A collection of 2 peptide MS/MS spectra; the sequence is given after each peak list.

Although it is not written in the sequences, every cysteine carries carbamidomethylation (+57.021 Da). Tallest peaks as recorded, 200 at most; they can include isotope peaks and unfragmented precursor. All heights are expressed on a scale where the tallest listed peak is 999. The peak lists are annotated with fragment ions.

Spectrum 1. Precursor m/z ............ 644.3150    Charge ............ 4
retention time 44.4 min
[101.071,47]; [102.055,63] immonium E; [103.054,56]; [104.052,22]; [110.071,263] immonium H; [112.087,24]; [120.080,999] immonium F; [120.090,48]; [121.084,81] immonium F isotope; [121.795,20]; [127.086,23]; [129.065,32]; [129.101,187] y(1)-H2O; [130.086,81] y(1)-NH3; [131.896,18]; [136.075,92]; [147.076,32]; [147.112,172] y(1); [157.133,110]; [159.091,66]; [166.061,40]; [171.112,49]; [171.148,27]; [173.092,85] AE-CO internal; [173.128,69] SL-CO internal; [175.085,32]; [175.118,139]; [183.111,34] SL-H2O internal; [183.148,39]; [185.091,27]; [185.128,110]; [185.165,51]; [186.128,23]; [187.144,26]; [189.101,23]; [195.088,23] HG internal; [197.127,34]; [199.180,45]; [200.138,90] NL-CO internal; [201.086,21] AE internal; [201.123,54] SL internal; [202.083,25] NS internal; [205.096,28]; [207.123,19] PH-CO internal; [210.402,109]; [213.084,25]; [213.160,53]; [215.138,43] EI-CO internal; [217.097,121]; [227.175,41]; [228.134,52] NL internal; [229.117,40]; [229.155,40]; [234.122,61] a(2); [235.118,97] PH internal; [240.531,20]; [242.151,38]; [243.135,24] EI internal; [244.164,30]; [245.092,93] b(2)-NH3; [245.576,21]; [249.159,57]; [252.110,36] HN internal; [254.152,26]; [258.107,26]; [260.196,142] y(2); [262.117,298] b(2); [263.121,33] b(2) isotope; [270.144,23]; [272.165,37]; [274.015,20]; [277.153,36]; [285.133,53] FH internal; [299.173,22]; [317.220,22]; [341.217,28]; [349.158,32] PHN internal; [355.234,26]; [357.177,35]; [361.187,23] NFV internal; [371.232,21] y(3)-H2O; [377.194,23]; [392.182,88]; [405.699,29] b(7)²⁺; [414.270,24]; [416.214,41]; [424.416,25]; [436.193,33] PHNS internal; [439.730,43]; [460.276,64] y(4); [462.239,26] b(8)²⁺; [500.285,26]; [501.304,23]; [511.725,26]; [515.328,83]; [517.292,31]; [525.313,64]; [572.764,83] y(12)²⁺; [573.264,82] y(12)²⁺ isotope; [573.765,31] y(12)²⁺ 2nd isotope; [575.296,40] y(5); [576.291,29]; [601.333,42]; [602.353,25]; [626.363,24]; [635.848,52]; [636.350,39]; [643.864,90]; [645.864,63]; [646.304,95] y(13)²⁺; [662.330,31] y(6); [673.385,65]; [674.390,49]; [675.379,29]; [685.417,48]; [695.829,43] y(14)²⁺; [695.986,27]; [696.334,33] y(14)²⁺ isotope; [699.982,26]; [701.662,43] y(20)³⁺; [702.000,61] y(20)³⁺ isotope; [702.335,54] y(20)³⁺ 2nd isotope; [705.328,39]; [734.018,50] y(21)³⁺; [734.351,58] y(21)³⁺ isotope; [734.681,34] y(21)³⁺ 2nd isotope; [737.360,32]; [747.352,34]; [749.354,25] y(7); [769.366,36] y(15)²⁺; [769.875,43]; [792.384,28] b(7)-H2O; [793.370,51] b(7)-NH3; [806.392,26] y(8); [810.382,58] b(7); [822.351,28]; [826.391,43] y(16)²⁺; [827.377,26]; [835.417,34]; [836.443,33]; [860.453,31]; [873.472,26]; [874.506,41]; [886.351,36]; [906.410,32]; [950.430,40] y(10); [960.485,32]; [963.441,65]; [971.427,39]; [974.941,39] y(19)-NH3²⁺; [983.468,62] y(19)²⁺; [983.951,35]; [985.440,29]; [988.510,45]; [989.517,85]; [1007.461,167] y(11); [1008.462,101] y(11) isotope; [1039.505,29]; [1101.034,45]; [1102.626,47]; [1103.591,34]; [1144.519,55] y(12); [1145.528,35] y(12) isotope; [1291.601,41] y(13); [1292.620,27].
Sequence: FNLPHNSLNFVFHGGSGSSDAEIK [99%]
Modifications: none
Bond coverage: 19 of 23

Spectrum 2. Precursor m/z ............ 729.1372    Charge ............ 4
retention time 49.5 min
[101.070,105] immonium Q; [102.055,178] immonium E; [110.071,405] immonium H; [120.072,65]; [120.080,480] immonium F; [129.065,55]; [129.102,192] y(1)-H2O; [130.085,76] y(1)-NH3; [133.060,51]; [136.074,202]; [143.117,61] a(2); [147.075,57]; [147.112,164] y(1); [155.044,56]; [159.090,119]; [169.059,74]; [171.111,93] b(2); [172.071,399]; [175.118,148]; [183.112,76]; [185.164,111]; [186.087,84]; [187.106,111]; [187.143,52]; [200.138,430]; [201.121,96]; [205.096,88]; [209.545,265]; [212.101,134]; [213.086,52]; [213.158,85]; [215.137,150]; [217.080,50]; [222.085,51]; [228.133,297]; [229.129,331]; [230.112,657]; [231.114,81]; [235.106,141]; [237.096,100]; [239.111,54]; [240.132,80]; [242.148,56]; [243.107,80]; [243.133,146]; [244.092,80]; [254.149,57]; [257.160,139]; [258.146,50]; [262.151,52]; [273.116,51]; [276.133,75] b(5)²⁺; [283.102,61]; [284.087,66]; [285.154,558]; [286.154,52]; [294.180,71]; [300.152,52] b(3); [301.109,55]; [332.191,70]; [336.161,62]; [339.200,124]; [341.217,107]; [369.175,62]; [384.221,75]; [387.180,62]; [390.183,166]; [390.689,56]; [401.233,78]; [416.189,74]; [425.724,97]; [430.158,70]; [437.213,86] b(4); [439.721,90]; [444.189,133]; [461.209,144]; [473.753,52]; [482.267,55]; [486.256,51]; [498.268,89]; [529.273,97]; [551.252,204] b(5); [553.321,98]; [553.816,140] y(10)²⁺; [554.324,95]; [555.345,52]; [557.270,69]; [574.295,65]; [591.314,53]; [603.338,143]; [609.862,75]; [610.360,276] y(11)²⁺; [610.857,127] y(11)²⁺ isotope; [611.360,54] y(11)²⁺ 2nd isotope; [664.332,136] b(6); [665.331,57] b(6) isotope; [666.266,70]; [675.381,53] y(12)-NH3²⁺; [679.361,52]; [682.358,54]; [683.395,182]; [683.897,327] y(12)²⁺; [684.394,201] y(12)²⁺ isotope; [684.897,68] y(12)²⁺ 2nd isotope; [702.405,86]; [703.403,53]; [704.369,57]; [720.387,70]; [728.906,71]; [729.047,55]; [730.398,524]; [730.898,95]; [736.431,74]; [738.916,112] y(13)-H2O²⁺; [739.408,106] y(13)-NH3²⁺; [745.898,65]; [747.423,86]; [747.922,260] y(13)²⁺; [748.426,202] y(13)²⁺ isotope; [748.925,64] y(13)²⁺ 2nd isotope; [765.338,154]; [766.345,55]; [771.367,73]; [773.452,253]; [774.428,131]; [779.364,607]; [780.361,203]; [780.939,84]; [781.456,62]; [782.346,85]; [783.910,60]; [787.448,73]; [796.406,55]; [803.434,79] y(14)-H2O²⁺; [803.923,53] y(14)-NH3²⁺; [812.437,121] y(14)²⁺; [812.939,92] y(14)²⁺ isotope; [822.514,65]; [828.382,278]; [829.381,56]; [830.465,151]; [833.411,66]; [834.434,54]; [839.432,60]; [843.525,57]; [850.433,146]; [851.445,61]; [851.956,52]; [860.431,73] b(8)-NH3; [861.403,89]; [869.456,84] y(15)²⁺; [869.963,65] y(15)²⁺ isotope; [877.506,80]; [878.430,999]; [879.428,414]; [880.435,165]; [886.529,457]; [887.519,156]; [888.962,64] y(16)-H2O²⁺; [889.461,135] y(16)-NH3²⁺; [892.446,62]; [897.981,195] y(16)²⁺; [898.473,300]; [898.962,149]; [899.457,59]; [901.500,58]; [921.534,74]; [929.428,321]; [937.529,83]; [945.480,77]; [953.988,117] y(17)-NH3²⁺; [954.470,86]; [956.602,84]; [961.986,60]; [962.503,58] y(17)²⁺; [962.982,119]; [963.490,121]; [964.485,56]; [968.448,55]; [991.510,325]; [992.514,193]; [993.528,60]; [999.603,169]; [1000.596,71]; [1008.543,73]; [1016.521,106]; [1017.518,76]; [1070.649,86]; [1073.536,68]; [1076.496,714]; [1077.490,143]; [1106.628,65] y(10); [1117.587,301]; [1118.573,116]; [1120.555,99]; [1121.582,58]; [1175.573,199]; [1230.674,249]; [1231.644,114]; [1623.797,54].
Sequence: LGEHNINVLEGNEQFIDAANIIKHPK [90%]
Modifications: none
Bond coverage: 14 of 25
Protein's organism: Mus musculus

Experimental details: The peptides come from proteins digested with trypsin. Instrument = Q Exactive HF-X.